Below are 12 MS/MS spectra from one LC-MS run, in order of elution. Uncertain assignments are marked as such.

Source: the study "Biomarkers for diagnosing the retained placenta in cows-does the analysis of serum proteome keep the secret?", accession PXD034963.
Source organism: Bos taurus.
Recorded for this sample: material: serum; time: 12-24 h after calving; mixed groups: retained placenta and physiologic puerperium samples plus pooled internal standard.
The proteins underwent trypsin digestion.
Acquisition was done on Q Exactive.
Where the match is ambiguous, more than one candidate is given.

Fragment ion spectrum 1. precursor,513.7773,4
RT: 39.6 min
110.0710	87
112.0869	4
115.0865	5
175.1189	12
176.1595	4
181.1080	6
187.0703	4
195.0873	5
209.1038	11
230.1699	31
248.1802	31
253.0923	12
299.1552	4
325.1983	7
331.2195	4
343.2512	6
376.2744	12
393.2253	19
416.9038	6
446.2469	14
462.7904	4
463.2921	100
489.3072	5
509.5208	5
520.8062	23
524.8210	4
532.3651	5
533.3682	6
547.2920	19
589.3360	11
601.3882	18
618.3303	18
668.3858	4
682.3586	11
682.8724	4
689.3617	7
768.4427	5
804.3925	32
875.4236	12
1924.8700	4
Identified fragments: y1 376.27, y4 601.39, y7^2 463.29, y8^2 520.81, y9^2 589.34, y9^3 393.23, y10^3 416.90, y11^2 682.36, b1 331.22, b2 446.25, b3 547.29, b4 618.33, b5 689.36, b6 804.39, b7 875.42, p-NH3^4 509.52, AH-CO internal 181.11, AD internal 187.07, AH internal 209.10, HD internal 253.09, PAR internal 325.20, imm. H 110.07, imm. R-NH3 112.09, intact tag 230.17
Proposed sequence: (tmt)-TDTAADAHDPARPGAK(tmt) 0.99
Mods: a TMT 6/10/11-plex tag on the N-terminus and a TMT 6/10/11-plex tag on K16
Molecular formula: C81[13C]8H144N24[15N]2O29
Share of listed intensity explained: 82%
Order not shown by the fragments: P10-R12, P13-A15

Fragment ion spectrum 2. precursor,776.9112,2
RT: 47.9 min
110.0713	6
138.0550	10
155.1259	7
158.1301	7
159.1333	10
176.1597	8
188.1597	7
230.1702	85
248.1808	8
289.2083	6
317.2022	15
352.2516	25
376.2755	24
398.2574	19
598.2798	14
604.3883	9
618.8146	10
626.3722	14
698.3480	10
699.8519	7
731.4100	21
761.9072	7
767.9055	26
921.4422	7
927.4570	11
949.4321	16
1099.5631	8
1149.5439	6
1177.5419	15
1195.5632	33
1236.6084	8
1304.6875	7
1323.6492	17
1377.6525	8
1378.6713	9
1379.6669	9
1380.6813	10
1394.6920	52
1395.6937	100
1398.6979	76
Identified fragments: y1 376.28, y3 604.39, y7 1099.56, y8 1236.61, y8^2 618.81, b1 317.20, b6 949.43, b8 1177.54, a1 289.21, a6 921.44, p-H2O^2 767.91, imm. H 110.07, intact tag 230.17
Proposed sequence: (tmt)-SHC(cam)IAEVEK(tmt) + a sodium ion in place of a proton (+21.982 Da) (site open) 0.90

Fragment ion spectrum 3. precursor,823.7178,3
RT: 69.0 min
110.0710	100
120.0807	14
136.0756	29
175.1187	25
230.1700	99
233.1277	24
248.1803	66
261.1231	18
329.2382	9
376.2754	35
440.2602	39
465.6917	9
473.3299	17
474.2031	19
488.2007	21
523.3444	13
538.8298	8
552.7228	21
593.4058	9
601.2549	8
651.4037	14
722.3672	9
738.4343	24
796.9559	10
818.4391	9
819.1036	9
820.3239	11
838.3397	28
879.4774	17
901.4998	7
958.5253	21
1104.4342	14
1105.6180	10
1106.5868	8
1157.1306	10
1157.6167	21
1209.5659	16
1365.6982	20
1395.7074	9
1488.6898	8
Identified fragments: none
Proposed sequence: none found

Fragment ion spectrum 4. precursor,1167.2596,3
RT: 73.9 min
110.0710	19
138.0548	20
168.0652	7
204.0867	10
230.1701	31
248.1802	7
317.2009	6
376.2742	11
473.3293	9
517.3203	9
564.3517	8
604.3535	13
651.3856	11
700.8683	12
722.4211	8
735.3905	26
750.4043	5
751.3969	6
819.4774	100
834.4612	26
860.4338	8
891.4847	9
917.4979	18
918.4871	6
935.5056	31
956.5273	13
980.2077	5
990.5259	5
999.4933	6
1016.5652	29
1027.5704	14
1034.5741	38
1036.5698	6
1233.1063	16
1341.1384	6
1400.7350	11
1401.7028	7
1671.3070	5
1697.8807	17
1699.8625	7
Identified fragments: y1 376.27, y2 473.33, y13^2 999.49, b7 1400.74, b7^2 700.87, b8^2 750.40, intact tag 230.17
Proposed sequence: (tmt)-K(tmt)LFDYC(cam)DVPQC(cam)ESSFDC(cam)GK(tmt)PK(tmt) at M+3 0.55

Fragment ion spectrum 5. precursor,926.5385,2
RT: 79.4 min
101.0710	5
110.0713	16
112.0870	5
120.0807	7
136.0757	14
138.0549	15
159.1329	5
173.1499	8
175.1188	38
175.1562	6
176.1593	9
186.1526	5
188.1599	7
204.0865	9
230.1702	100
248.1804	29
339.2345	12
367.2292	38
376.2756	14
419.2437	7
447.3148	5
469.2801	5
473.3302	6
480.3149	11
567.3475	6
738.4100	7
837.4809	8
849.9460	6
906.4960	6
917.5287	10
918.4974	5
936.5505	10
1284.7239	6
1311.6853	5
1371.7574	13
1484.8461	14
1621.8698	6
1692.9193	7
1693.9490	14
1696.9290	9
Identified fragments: y1 175.12, y12 1284.72, y13 1371.76, y14 1484.85, b1 367.23, b2 480.31, b3 567.35, b5 738.41, b6 837.48, b7 936.55, a1 339.23, p-NH3^2 917.53, imm. Q 101.07, imm. H 110.07, imm. R-NH3 112.09, intact tag 230.17
Proposed sequence: (tmt)-HLSGNVVLQLTLGDR at M+1 0.99
Mods: a TMT 6/10/11-plex tag on the N-terminus
Molecular formula: C78[13C]4H140N23[15N]O24
Share of listed intensity explained: 59%
Order not shown by the fragments: G4-N5, L8-D14

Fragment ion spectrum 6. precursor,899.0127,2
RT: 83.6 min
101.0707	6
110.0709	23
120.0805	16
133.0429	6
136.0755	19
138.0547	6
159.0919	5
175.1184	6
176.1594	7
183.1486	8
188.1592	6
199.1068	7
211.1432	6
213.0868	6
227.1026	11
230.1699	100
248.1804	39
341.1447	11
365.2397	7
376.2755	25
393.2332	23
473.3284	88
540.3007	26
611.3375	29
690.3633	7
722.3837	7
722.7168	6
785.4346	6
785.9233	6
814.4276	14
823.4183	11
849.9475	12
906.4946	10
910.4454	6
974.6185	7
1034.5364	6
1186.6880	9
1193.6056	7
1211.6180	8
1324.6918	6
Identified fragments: y1 376.28, y2 473.33, y7 974.62, y9 1186.69, b1 393.23, b2 540.30, b3 611.34, b5 823.42, b6 910.45, b9 1211.62, b10 1324.69, b9-H2O 1193.61, a1 365.24, IP-CO internal 183.15, IP internal 211.14, PD internal 213.09, imm. F 120.08, imm. Y 136.08, intact tag 230.17
Proposed sequence: (tmt)-YFAPDSLSTIPK(tmt) 0.99
Mods: a TMT 6/10/11-plex tag on the N-terminus and a TMT 6/10/11-plex tag on K12
Molecular formula: C79[13C]8H135N15[15N]2O23
Share of listed intensity explained: 66%
Order not shown by the fragments: P4-D5, L7-T9

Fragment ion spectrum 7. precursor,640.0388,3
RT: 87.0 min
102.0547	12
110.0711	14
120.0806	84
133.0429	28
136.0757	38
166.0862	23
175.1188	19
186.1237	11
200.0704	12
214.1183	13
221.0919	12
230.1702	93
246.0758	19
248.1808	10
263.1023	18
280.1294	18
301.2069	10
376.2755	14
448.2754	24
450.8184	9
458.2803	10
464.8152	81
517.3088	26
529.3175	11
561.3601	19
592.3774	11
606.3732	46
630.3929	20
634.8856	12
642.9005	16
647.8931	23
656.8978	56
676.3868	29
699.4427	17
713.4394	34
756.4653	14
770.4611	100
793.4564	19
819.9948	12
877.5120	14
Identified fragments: y1 166.09, y2 280.13, b2 458.28, b4^2 464.82, b7^2 606.37, b8^2 656.90, b9^2 713.44, b10^2 770.46, b11^2 819.99, y2-NH3 263.10, b8-H2O^2 647.89, NV-CO internal 186.12, NV internal 214.12, imm. E 102.05, imm. F 120.08, intact tag 230.17
Proposed sequence: (tmt)-VELK(tmt)PGETLNVNF 0.99
Mods: a TMT 6/10/11-plex tag on the N-terminus and a TMT 6/10/11-plex tag on K4
Molecular formula: C82[13C]8H146N18[15N]2O25
Share of listed intensity explained: 60%
Order not shown by the fragments: V1-E2, L3-K4, P5-E7

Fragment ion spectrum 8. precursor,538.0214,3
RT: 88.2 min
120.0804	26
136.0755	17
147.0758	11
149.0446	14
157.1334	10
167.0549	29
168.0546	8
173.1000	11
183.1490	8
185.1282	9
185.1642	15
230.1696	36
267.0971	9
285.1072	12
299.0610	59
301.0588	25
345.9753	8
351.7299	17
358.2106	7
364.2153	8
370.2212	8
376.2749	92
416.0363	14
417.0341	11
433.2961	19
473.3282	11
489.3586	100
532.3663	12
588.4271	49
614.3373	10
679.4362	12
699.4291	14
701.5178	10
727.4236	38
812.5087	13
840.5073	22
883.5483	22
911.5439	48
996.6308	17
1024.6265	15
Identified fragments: y1 376.27, y2 489.36, y3 588.43, y4 701.52, b3 370.22, b5 614.34, b6 727.42, b6^2 364.22, b7 840.51, b8 911.54, b9 1024.63, a6 699.43, a7 812.51, a8 883.55, a9 996.63, IA-CO internal 157.13, IA internal 185.13, PFL internal 358.21, imm. F 120.08, intact tag 230.17
Proposed sequence: VNRPFLIAIVLK(tmt) 0.99
Mods: a TMT 6/10/11-plex tag on K12
Molecular formula: C75[13C]4H135N18[15N]O16
Share of listed intensity explained: 63%
Order not shown by the fragments: V1-R3, P4-F5

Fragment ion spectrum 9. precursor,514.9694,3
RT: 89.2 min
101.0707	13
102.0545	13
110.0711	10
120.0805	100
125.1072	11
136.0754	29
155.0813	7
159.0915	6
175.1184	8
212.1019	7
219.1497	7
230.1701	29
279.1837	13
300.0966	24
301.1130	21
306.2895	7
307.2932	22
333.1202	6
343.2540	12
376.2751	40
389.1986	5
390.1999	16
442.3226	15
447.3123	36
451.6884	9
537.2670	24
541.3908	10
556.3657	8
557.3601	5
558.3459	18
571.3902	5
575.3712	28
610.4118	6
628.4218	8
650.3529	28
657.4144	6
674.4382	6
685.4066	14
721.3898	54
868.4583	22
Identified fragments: y1 376.28, y2 447.31, y3 575.37, y4 674.44, b1 390.20, b2 537.27, b3 650.35, b4 721.39, b5 868.46, y3-H2O 557.36, y3-NH3 558.35, y4-NH3 657.41, imm. Q 101.07, imm. F 120.08, intact tag 230.17
Proposed sequence: (tmt)-C(cam)FLAFVQAK(tmt) at M+1 0.99
Mods: a TMT 6/10/11-plex tag on the N-terminus, carbamidomethylation on C1 and a TMT 6/10/11-plex tag on K9
Molecular formula: C67[13C]8H118N14[15N]2O16S
Share of listed intensity explained: 60%
Order not shown by the fragments: none

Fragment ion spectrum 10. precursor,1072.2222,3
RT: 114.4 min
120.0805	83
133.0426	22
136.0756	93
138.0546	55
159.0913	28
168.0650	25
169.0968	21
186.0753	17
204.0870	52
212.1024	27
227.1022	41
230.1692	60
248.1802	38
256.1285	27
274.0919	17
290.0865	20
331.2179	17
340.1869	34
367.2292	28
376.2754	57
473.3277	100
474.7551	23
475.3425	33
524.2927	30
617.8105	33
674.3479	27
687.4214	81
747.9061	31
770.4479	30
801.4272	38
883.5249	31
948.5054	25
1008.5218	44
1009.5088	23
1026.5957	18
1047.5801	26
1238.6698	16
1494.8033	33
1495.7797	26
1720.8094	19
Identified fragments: y14 1494.80, y14^2 747.91, b5 770.45, b6 883.52, imm. C(cam) 133.04, imm. Y 136.08, imm. W 159.09, intact tag 230.17
Proposed sequence: (tmt)-VAPIC(cam)LPGTSSEYDPPENVLGLISGWGR at M+1 0.60

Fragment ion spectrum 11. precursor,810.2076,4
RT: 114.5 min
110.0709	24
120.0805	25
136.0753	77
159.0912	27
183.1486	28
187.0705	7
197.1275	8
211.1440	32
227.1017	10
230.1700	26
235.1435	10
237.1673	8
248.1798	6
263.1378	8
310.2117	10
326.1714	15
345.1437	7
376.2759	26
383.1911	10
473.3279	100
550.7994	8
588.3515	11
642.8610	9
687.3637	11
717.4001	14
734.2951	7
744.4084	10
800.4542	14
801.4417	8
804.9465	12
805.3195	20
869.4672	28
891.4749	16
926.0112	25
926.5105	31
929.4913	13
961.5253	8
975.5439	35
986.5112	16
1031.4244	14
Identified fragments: y1 376.28, y2 473.33, y2^2 237.17, y3 588.35, y4 717.40, b12^2 804.95, b13^2 869.47, b14^2 926.01, b15^2 975.54, y6-H2O 961.53, PL-CO internal 183.15, VP internal 197.13, PL internal 211.14, VY-CO internal 235.14, VY internal 263.14, LVP internal 310.21, PLN(deam) internal 326.17, imm. H 110.07, imm. F 120.08, imm. Y 136.08, intact tag 230.17, b14^2 iso1 926.51
Proposed sequence: (tmt)-IVLLDESFHPLN(deam)ELVPLVYVEDPK(tmt) 0.50

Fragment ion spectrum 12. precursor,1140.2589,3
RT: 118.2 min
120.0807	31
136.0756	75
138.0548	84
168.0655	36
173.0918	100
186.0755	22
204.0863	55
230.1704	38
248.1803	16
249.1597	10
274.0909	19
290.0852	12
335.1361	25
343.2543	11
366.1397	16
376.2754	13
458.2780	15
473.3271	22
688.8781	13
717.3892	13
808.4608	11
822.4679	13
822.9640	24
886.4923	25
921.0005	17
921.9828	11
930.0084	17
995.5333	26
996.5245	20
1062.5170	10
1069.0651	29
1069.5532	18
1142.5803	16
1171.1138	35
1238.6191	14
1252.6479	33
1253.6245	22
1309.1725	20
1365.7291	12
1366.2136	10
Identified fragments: b1 343.25, b2 458.28, b8^2 688.88, b9^2 717.39, b11^2 822.47, b12^2 886.49, b13^2 930.01, b14^2 995.53, b15^2 1069.07, b16^2 1142.58, b17^2 1171.11, b18^2 1252.65, b19^2 1309.17, b20^2 1365.73, b13-H2O^2 921.00, YGN internal 335.14, imm. F 120.08, imm. Y 136.08, intact tag 230.17, b11^2 iso1 822.96
Proposed sequence: (tmt)-LDTTETEK(tmt)GPIQSMFFGYLLYGNYP(ox)G at M+3 0.75